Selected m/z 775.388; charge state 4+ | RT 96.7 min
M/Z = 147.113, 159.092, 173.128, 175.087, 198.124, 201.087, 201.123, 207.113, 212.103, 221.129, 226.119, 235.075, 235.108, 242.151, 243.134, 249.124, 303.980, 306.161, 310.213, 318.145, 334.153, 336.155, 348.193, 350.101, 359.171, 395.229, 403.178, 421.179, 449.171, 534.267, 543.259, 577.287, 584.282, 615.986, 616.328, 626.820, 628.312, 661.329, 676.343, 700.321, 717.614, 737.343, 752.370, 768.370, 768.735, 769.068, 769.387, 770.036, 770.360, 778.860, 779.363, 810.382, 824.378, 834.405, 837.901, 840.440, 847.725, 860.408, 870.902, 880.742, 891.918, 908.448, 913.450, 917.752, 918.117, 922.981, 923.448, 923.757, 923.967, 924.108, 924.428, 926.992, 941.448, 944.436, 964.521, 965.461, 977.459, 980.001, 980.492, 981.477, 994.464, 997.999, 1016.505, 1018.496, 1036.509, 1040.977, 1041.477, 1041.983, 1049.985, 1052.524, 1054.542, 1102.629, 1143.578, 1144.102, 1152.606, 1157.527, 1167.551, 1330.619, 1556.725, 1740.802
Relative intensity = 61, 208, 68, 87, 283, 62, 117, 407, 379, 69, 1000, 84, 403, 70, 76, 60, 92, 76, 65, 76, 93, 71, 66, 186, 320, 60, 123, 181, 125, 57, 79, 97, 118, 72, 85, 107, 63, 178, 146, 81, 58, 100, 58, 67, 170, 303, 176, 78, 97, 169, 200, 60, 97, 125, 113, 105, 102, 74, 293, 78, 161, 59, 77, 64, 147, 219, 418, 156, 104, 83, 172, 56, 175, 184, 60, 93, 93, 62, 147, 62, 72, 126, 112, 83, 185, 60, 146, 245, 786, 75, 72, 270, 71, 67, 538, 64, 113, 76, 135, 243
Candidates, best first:
1. SFISM[Oxidation]DVPVLIVNGKDDVHGVEDELAQR, 90%
PTMs: oxidation on M5 | Molecular formula: C134H216N36O46S | Calculated monoisotopic mass: 3097.5390 Da | Explained intensity: 10% | Bond coverage: 7 of 27 | Organism: Bos taurus | Neutral mass: 3097.523 Da
Fragment matches:
860.408 → y7
1016.505 → y9
577.287 → y10^2
626.820 → y11^2
834.405 → y15^2
235.108 → b2
348.193 → b3
923.967 → b17^2
207.113 → a2

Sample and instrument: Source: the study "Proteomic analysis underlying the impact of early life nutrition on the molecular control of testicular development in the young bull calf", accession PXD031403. Sample from Bos taurus. Conditions of this sample: material: testes parenchyma. The digesting enzyme was trypsin. Note that the data were acquired on Q Exactive with HCD fragmentation.